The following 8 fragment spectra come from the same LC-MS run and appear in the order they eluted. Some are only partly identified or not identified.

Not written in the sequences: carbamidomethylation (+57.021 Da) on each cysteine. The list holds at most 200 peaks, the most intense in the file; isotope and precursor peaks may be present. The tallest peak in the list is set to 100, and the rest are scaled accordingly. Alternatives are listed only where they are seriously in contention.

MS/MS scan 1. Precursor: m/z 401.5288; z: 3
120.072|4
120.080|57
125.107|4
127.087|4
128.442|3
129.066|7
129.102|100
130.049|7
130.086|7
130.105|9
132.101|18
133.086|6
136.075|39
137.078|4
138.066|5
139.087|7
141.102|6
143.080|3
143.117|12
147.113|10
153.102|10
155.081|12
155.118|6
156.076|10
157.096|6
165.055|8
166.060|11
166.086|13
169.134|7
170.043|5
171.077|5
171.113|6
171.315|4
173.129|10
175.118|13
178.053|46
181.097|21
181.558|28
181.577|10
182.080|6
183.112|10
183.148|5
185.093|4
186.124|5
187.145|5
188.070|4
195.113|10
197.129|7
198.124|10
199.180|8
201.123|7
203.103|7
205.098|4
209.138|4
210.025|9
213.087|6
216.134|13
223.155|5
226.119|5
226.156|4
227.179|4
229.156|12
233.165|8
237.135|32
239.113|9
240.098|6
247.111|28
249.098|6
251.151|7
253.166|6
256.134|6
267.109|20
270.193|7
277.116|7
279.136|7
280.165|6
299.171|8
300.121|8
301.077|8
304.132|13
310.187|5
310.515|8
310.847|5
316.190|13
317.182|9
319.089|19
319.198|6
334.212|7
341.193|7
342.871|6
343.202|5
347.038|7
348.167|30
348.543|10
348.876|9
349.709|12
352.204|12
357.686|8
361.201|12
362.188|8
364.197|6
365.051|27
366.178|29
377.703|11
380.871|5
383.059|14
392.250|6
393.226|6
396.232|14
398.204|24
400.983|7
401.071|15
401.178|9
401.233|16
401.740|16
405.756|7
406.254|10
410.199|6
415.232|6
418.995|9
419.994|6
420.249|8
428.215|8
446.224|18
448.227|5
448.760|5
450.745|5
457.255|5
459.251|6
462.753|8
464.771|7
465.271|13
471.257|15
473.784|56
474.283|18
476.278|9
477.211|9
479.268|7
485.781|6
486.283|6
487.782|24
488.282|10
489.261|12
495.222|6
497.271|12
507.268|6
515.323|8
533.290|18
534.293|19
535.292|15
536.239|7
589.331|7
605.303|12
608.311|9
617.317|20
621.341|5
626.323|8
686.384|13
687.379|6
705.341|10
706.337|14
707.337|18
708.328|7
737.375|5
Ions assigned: y1 +L (132.101), y3 +HE (398.204), y4 +V (497.271), b2 +KS (216.134), b3 +T (317.182), b4 +E (446.224), b9^2 (536.239), b2-18 (198.124), b3-18 (299.171), b4-18 (428.215)
Rank 1: KSTEMEVHEL (0.90)
Formula: C50H83N13O19S | Calculated monoisotopic mass: 1201.5649 Da | Explained intensity: 7% | Backbone bonds with an ion: 6 of 9 | Source protein: Phosphatase and actin regulator 1 (PHACTR1, Q9C0D0)

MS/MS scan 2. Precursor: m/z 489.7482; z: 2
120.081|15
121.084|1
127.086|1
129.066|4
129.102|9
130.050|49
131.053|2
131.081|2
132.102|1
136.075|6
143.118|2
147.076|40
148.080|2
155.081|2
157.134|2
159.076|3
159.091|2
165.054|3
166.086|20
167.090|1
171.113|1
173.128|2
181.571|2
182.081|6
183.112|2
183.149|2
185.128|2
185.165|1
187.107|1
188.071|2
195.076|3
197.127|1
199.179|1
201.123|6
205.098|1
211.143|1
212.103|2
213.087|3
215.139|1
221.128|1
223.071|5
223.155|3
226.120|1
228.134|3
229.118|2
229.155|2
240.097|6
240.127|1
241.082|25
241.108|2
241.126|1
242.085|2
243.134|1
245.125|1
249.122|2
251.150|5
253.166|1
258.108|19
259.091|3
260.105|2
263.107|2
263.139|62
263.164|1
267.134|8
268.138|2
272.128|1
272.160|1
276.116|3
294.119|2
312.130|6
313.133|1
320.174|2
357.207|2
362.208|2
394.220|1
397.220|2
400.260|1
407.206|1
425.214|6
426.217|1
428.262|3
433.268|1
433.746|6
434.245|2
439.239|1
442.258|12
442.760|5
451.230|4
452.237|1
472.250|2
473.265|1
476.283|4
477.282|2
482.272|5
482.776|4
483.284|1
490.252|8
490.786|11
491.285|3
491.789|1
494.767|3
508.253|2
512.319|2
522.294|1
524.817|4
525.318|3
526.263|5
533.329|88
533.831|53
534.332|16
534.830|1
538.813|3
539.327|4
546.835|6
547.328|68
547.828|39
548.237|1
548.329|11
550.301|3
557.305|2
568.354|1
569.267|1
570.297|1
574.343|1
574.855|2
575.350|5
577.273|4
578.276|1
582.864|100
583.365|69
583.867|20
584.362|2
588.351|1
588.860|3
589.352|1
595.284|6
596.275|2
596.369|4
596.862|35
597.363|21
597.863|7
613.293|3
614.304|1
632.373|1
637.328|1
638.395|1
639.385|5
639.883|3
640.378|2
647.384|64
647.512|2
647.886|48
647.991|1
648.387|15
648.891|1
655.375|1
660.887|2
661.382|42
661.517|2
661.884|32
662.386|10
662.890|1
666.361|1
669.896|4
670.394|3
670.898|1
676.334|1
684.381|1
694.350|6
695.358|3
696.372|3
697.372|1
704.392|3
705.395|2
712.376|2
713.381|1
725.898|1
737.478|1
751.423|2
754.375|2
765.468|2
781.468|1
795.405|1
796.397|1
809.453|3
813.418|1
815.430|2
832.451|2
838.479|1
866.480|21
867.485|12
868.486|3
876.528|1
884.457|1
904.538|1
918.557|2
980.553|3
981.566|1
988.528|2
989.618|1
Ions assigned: y1 +F (166.086), y2 +T (267.134), b3 +SSH (312.130), b4 +L (425.214), b5 +T (526.263), b6 +S (613.293), b8^2 +VT (407.206), y2-18 (249.122), b3-18 (294.119), b5-18 (508.253), b6-18 (595.284), b7-18 (694.350), b8-18 (795.405), a2 (147.076), a4 (397.220), F immonium (120.081), F immonium iso1 (121.084), a2 iso1 (148.080), y1 iso1 (167.090), y2 iso1 (268.138), b3 iso1 (313.133), b4 iso1 (426.217), b7-18 iso1 (695.358)
Rank 1: SSHLTSVTF (0.90)
Formula: C43H67N11O15 | Calculated monoisotopic mass: 977.4818 Da | Explained intensity: 10% | Backbone bonds with an ion: 6 of 8 | Source protein: Probable E3 ubiquitin-protein ligase HECTD4 (HECTD4, Q9Y4D8)

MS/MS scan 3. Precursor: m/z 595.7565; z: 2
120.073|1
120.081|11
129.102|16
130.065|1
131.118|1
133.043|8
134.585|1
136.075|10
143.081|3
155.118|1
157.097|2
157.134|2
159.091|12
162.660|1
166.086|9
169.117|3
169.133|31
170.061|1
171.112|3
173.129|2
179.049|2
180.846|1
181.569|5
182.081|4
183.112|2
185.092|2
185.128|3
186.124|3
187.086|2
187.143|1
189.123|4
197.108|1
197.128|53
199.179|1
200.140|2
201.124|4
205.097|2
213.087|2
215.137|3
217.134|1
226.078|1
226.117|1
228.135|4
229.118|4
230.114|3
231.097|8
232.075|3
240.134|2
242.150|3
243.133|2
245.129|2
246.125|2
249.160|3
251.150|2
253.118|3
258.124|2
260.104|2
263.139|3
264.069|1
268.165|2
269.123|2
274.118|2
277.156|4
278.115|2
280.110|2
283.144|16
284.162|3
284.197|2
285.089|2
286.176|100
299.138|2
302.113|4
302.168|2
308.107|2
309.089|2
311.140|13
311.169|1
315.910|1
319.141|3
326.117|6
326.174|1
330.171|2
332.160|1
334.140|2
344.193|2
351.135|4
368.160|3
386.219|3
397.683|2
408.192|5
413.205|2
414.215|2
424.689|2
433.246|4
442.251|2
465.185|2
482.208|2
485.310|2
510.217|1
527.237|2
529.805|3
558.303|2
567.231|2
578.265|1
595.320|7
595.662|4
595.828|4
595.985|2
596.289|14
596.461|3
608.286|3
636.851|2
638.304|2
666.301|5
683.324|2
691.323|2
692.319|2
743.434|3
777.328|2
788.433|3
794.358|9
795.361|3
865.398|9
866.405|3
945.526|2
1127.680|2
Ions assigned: y1 +F (166.086), y2 +C (326.117), b2 +WA (258.124), b5 +DHG (567.231), b6 +V (666.301), b7 +Q (794.358), b7^2 (397.683), b8 +A (865.398), y2-18 (308.107), b7-17 (777.328), b8-17^2 (424.689), a6 (638.304), F immonium (120.081), C(cam) immonium (133.043), W immonium (159.091), b7 iso1 (795.361), b8 iso1 (866.405)
Rank 1: WADHGVQACF (0.90)
Formula: C53H71N15O15S | Calculated monoisotopic mass: 1189.4975 Da | Explained intensity: 15% | Backbone bonds with an ion: 6 of 9 | Source protein: Guanine nucleotide-binding protein G(i) subunit alpha-2 (GNAI2, P04899)

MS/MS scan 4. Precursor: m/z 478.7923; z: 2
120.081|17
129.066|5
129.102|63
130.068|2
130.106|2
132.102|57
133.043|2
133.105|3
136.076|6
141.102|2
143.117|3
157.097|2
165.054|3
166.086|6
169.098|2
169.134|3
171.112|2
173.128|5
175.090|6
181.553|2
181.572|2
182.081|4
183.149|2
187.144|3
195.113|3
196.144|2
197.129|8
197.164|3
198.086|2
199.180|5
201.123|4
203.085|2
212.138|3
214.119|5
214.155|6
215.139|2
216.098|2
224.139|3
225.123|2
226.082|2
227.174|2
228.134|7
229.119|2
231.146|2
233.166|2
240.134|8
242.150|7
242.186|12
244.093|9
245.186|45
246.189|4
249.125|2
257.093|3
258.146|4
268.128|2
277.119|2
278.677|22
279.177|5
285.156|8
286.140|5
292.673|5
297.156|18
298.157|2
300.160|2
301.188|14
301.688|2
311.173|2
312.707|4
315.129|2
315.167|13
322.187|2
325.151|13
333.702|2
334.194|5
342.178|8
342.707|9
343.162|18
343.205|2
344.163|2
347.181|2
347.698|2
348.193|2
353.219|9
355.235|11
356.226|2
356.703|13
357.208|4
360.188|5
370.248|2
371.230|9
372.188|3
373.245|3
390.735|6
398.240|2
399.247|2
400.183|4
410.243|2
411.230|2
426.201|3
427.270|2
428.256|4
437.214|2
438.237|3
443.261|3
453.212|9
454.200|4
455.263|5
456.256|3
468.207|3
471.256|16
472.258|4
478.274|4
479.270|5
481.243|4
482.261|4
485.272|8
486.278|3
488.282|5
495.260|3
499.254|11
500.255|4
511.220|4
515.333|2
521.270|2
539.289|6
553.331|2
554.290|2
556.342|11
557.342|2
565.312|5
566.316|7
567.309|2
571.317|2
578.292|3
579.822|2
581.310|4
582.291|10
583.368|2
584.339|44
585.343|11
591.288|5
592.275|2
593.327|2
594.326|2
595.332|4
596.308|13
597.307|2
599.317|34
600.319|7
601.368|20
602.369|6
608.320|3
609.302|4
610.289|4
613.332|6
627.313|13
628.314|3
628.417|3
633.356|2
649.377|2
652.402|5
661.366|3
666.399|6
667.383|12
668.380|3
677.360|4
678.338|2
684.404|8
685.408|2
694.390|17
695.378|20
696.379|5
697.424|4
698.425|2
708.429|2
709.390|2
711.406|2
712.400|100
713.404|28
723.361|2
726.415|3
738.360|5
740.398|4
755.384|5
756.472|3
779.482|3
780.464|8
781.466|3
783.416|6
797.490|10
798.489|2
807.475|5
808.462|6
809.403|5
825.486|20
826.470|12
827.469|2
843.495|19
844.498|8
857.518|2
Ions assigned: y1 +L (132.102), y2 +L (245.186), b2 +KE (258.146), b3 +G (315.167), b4 +G (372.188), b5 +V (471.256), b6 +Q (599.317), b6^2 (300.160), b7 +L (712.400), b7^2 (356.703), b8 +L (825.486), y2-18 (227.174), b2-18 (240.134), b3-18 (297.156), b6-18 (581.310), b6-17 (582.291), b7-18 (694.390), b7-17 (695.378), b7-18^2 (347.698), b7-17^2 (348.193), b8-18 (807.475), b8-17 (808.462), a5 (443.261), a6 (571.317), a7 (684.404), a8 (797.490), int GGV (214.119), int EGG-18 (226.082), int EGG (244.093), int GVQ (285.156), int GGVQ (342.178), int EGGV (343.162), int QLL (355.235), int GVQL (398.240), y1 iso1 (133.105), y2 iso1 (246.189), b3-18 iso1 (298.157), int EGGV iso1 (344.163), b7^2 iso1 (357.208), b5 iso1 (472.258), b6 iso1 (600.319), a7 iso1 (685.408), b7-17 iso1 (696.379), b7 iso1 (713.404), a8 iso1 (798.489)
Rank 1: KEGGVQLLL (0.65); alternatively IKEGGVQLL (0.25)

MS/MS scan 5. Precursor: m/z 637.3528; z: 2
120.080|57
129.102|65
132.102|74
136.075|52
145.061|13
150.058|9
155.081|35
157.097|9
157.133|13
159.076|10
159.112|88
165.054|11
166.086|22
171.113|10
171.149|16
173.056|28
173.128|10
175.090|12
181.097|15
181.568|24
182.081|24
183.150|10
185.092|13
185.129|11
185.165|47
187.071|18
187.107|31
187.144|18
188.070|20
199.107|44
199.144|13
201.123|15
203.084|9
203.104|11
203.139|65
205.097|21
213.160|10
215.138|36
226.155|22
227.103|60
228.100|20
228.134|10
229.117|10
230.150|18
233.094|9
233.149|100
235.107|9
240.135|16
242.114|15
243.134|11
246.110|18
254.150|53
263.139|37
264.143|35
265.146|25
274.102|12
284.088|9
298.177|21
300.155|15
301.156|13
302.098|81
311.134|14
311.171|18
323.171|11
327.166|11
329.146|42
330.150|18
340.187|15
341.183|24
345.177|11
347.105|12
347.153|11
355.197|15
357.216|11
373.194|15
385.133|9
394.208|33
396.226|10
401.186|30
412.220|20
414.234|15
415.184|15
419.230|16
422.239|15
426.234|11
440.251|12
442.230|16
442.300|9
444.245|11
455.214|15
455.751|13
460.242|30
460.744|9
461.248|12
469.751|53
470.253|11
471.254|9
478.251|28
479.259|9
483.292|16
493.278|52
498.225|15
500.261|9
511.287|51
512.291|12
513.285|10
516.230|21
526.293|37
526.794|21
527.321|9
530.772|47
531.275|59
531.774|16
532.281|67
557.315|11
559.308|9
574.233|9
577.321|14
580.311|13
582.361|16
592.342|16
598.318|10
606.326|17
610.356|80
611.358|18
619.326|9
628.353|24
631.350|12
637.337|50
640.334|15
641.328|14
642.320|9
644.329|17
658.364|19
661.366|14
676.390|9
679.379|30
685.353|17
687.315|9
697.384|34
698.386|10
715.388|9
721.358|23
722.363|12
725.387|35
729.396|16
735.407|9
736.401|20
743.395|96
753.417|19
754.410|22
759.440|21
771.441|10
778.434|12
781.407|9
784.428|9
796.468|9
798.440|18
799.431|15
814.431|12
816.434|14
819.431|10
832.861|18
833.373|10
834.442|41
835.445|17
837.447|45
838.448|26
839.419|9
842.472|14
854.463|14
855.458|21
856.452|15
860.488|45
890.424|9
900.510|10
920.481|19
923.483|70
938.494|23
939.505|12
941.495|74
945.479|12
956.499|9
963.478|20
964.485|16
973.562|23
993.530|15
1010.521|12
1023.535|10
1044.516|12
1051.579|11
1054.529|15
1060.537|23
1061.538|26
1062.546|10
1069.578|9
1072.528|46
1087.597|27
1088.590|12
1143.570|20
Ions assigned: y1 +L (132.102), y2 +T (233.149), y5 +SGT (478.251), y6 +V (577.321), y7 +V (676.390), y9 +GT (834.442), y12 +PGV (1087.597), b2 +SV (187.107), b4 +PG (341.183), b5 +V (440.251), b7 +GT (598.318), b8 +V (697.384), y2-18 (215.138), y5-18 (460.242), y6-18 (559.308), y9-18 (816.434), y12-18 (1069.578), b4-18 (323.171), b5-18 (422.239), b7-18 (580.311), b8-18 (679.379), b9-18 (778.434), b12-18 (1023.535), a2 (159.112), parent-18^2 (628.353), y5-18 iso1 (461.248), y5 iso1 (479.259), b8 iso1 (698.386), y9 iso1 (835.445)
Rank 1: SVPGVGTVVSGTTL (0.98)
Formula: C55H96N14O20 | Calculated monoisotopic mass: 1272.6925 Da | Explained intensity: 17% | Backbone bonds with an ion: 8 of 13 | Source protein: GTP-binding protein 1 (GTPBP1, O00178)
Probable second peptide in the scan: DGELTKVPTMAL (2+, m/z 637.84): b2 (173.056), y2 (203.139), b3 (302.098), b4 (415.184), b5 (516.230), y5 (532.281), y6 (631.350), b7 (743.395), y7 (759.440), y8 (860.488), b9 (941.495), b10 (1072.528), b11 (1143.570)

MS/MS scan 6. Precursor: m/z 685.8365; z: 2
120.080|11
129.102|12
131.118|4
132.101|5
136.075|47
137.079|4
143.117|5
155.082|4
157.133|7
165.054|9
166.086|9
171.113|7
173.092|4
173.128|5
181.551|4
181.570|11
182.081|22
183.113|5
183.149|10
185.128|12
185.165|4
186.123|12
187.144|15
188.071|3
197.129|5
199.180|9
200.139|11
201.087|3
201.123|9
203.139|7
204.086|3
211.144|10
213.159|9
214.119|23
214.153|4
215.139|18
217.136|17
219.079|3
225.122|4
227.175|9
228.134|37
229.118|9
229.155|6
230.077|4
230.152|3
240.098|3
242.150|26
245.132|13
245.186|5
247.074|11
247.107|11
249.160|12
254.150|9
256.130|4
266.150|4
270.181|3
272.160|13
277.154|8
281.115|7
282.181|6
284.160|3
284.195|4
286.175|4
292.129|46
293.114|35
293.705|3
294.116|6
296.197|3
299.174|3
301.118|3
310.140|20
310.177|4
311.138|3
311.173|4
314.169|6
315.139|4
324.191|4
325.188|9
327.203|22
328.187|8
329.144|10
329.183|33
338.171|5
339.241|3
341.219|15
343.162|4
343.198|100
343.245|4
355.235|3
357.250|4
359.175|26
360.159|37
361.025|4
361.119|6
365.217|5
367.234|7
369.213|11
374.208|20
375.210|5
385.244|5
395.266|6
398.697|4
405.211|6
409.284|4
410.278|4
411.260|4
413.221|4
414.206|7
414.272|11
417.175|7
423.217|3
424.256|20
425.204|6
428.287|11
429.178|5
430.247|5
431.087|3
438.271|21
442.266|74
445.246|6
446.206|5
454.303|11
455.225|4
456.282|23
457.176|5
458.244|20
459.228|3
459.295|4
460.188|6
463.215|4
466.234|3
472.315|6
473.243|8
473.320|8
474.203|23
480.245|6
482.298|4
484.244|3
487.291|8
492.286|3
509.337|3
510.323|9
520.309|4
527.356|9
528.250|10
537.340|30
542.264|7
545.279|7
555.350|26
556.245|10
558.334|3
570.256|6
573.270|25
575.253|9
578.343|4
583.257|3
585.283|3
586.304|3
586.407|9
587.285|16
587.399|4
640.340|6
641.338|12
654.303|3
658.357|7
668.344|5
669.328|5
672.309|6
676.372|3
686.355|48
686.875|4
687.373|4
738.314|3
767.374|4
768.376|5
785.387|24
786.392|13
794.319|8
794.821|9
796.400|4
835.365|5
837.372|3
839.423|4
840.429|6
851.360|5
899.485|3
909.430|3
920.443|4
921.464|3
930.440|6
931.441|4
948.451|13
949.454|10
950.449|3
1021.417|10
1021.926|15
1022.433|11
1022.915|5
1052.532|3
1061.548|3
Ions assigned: y1 +Y (182.081), y2 +Q (310.140), y3 +I (423.217), b2 +LA (185.128), b3 +E (314.169), b4 +C (474.203), b5 +T (575.253), b6 +P (672.309), b7 +I (785.387), b8 +Y (948.451), b9 +I (1061.548), y2-18 (292.129), y2-17 (293.114), y3-18 (405.211), b6-18 (654.303), b7-18 (767.374), b8-18 (930.440), a2 (157.133), a3 (286.175), a4 (446.206), Y immonium (136.075), Y immonium iso1 (137.079), y2-17 iso1 (294.116), b7 iso1 (786.392), b8-18 iso1 (931.441), b8 iso1 (949.454), b8 iso2 (950.449)
Rank 1: LAECTPIYIQY (0.99)
Formula: C63H95N13O19S | Calculated monoisotopic mass: 1369.6588 Da | Explained intensity: 18% | Backbone bonds with an ion: 9 of 10 | Source protein: Plasma membrane calcium-transporting ATPase 1 (ATP2B1, P20020)

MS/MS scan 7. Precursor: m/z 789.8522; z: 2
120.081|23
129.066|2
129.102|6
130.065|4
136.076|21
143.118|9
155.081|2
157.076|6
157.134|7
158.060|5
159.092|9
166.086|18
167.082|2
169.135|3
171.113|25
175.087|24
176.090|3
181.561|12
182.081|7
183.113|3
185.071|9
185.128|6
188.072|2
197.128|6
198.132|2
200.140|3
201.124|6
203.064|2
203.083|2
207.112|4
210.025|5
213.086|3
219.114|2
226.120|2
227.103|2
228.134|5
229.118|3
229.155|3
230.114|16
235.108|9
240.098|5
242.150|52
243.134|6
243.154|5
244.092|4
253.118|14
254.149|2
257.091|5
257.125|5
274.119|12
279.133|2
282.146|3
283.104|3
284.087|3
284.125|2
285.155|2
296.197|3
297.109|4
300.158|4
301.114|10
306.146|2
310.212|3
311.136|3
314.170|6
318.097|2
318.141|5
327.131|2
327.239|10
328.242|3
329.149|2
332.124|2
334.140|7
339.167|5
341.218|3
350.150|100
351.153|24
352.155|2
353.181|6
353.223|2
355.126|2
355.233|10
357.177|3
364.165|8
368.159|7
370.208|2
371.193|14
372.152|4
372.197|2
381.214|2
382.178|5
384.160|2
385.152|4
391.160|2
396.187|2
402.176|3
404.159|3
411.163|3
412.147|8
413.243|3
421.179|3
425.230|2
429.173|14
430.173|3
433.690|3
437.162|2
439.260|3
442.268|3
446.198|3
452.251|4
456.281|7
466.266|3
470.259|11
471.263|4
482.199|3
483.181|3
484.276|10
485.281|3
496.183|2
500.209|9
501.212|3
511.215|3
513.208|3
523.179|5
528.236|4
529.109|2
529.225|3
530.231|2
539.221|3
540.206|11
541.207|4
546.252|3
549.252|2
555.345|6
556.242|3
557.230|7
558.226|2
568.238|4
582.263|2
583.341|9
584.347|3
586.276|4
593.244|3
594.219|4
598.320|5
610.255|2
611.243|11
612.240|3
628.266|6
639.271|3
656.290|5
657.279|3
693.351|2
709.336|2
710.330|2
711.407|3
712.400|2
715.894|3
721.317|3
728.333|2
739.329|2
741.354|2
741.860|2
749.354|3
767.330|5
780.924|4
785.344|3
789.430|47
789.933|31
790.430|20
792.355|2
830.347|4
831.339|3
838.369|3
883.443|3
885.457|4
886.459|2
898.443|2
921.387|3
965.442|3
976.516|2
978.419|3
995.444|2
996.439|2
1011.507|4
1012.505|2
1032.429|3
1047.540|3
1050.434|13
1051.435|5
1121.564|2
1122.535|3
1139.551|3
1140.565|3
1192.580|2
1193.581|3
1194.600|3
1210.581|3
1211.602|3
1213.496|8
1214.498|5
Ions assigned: y1 +F (166.086), y2 +S (253.118), b2 +DS (203.064), b3 +D (318.097), b6 +FKQ (721.317), b7 +A (792.355), b8 +E (921.387), b9 +E (1050.434), b10 +Y (1213.496), y2-18 (235.108), b9-18 (1032.429), F immonium (120.081), Y immonium (136.076), b9 iso1 (1051.435), b10 iso1 (1214.498)
Rank 1: DSDFKQAEEYLSF (0.90)
Formula: C71H99N15O26 | Calculated monoisotopic mass: 1577.6886 Da | Explained intensity: 11% | Backbone bonds with an ion: 9 of 12 | Source protein: PCI domain-containing protein 2 (PCID2, Q5JVF3)

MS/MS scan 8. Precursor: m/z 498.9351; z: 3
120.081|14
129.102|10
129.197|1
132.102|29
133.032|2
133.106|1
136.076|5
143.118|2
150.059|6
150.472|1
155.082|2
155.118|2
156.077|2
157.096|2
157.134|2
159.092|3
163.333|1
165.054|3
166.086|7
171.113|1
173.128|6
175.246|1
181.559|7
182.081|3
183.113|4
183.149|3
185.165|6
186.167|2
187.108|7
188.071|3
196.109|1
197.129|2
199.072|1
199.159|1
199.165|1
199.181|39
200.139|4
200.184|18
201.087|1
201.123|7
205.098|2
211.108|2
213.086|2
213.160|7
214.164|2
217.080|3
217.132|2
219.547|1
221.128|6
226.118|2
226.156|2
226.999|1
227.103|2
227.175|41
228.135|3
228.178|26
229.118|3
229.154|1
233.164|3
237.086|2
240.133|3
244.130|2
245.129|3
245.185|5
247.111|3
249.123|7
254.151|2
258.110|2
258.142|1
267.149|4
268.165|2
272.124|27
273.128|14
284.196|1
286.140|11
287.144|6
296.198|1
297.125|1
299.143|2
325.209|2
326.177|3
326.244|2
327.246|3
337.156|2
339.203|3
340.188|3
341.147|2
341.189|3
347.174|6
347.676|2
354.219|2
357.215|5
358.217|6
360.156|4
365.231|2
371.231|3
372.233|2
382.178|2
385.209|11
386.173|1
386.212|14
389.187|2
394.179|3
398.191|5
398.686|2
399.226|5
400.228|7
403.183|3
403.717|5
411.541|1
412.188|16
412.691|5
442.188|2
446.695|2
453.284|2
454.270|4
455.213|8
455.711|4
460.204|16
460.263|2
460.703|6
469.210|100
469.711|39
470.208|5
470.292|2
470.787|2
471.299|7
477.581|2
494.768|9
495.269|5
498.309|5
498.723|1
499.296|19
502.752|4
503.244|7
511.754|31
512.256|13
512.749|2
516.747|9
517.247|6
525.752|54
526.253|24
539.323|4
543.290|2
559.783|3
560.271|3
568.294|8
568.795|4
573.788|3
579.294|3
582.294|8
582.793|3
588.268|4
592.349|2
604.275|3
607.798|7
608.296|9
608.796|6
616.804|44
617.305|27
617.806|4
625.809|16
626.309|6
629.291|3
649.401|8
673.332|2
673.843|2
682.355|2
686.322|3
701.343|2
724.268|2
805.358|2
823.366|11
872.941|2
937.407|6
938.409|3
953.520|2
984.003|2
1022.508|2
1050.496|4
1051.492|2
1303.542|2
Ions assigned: y1 +L (132.102), y2 +L (245.185), b5 (629.291), b7 +GH (823.366), b7^2 (412.188), b8 +N (937.407), b8^2 (469.210), b9 +L (1050.496), b9^2 (525.752), b10^2 +I (582.294), b11^2 +S (625.809), b12^2 +L (682.355), y2-18 (227.175), b4-17^2 (249.123), b7-18 (805.358), b7-18^2 (403.183), b8-18^2 (460.204), b9-18^2 (516.747), b11-18^2 (616.804), b12-17^2 (673.843), a2 (217.080), int IS-28 (173.128), int IS-18 (183.113), int NL-28 (200.139), int IS (201.123), int NL (228.135), int DL (229.118), y1 iso1 (133.106), b7^2 iso1 (412.691), b8-18^2 iso1 (460.703), b8^2 iso1 (469.711), b8^2 iso2 (470.208), b9-18^2 iso1 (517.247), b9^2 iso1 (526.253), b10^2 iso1 (582.793), b11-18^2 iso1 (617.305), b11-18^2 iso2 (617.806), b11^2 iso1 (626.309), b8 iso1 (938.409), b9 iso1 (1051.492)
Rank 1: EDLRDGHNLISLL (0.98)
Formula: C64H107N19O22 | Calculated monoisotopic mass: 1493.7838 Da | Explained intensity: 46% | Backbone bonds with an ion: 7 of 12

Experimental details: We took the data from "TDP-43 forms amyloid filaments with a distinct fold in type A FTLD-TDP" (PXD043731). The sample comes from Homo sapiens. The protease here was chymotrypsin. How were the spectra acquired? On Orbitrap Eclipse, using HCD.